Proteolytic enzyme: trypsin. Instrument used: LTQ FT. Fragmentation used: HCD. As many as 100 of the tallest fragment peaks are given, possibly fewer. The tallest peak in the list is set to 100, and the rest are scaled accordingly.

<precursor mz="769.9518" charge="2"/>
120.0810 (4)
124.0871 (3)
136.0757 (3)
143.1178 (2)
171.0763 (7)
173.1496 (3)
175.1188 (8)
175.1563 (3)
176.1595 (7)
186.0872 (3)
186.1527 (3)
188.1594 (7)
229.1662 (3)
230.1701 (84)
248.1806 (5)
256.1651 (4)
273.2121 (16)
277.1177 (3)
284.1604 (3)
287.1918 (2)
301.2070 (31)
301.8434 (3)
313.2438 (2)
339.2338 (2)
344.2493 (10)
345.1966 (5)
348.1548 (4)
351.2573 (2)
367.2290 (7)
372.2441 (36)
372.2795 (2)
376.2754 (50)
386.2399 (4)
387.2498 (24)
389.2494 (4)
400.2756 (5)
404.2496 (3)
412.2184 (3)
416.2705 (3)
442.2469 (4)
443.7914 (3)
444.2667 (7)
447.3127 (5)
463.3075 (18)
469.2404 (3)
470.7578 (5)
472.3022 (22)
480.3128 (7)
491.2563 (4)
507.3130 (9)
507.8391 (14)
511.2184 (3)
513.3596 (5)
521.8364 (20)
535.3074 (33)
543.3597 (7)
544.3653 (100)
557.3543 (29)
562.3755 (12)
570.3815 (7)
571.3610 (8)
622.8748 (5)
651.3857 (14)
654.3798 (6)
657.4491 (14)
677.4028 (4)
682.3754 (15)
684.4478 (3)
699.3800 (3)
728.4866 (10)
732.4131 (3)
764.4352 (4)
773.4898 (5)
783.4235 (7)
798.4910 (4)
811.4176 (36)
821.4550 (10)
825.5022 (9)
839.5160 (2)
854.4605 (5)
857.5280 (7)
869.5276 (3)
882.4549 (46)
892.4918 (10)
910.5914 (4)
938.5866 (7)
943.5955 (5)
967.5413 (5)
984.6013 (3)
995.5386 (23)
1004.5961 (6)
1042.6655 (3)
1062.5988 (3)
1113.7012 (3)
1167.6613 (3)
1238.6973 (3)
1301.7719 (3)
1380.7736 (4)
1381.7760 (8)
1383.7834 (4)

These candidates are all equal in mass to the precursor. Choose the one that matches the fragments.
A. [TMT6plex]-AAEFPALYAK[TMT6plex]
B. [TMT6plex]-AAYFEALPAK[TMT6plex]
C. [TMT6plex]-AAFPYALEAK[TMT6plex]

(B)
A count of matched b and y ions gives 6 for A, 16 for B and 6 for C.

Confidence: 99%
Peak identities: 120.0810 Imm-F, 136.0757 Imm-Y, 230.1701 whole tag, 273.2121 a1, 277.1177 int(FE), 301.2070 b1, 344.2493 a2, 348.1548 int(FEA), 372.2441 b2, 376.2754 y1, 447.3127 y2, 507.3130 a3, 511.2184 int(AYFE), 535.3074 b3, 544.3653 y3, 654.3798 a4, 657.4491 y4, 682.3754 b4, 728.4866 y5, 783.4235 a5, 811.4176 b5, 839.5160 y6-18, 854.4605 a6, 857.5280 y6, 882.4549 b6, 967.5413 a7, 995.5386 b7, 1004.5961 y7, 1167.6613 y8, 1238.6973 y9
Looks chimeric with: [TMT6plex]-K[TMT6plex]ADIGVAMGIAGSDVSK[TMT6plex], 3+, precursor 769.45. Ions: 463.3075 y2, 562.3755 y3, 677.4028 y4, 764.4352 y5, 773.4898 b3, 821.4550 y6, 892.4918 y7, 943.5955 b5, 1042.6655 b6, 1062.5988 y9, 1113.7012 b7, 1301.7719 b9